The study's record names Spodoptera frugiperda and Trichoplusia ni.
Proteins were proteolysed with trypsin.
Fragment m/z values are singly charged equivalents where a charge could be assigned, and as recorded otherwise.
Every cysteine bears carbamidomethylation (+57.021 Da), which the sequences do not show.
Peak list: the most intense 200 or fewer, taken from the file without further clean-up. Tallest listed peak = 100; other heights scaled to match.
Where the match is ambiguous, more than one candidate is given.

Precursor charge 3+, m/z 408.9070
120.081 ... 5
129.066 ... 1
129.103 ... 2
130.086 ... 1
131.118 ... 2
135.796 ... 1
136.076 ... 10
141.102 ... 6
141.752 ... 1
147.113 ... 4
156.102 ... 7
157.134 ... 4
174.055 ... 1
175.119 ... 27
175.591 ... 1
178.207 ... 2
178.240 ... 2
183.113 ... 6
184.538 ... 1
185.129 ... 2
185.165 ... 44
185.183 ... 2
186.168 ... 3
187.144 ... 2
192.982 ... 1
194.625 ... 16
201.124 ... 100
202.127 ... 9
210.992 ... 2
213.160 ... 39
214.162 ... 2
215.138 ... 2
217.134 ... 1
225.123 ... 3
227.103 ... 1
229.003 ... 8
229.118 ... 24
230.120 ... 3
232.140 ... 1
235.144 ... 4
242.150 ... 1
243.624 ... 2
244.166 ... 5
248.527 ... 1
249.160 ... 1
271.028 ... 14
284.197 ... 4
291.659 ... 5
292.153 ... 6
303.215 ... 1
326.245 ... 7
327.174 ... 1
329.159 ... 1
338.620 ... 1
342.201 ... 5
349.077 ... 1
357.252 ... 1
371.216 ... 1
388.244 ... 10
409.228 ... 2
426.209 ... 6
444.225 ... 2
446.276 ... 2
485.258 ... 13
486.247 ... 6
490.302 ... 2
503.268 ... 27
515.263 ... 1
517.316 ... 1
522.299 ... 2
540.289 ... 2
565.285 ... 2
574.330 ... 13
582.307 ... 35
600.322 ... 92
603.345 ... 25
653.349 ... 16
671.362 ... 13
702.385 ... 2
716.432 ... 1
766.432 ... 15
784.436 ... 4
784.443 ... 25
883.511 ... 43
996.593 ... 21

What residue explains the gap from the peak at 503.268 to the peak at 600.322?
gap=97.054; residue=proline (P); residue mass=97.053

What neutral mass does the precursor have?
1223.699 Da, obtained as 3 × (m/z − 1.00728).

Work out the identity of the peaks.
| m/z | ion |
|---|---|
| 175.119 | y1+ |
| 388.244 | y3+ |
| 194.625 | y3++ |
| 503.268 | y4+ |
| 600.322 | y5+ |
| 671.362 | y6+ |
| 784.443 | y7+ |
| 883.511 | y8+ |
| 996.593 | y9+ |
| 229.118 | b2+ |
| 342.201 | b3+ |
| 371.216 | y3-NH3+ |
| 485.258 | y4-H2O+ |
| 486.247 | y4-NH3+ |
| 243.624 | y4-NH3++ |
| 292.153 | y5-NH3++ |
| 201.124 | a2+ |
| 157.134 | LA-CO internal |
| 185.129 | LA internal |
| 185.165 | IV-CO internal |
| 213.160 | IV internal |
| 284.197 | VLA internal |
| 326.245 | IIV internal |
| 329.159 | N(+0.98)GR internal |
| 426.209 | PN(+0.98)GR internal |
| 186.168 | IV-CO internal M+1 |
| 202.127 | a2+ M+1 |
| 214.162 | IV internal M+1 |
| 230.120 | b2+ M+1 |

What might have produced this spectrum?
DIIVLAPN(+0.98)GRR
Confidence in the match: high

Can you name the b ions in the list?
b2 and b3.

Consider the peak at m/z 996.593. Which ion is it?
That's y9+ at m/z 996.593, in other words the last 9 residues (IVLAPNGRR), charge 1+.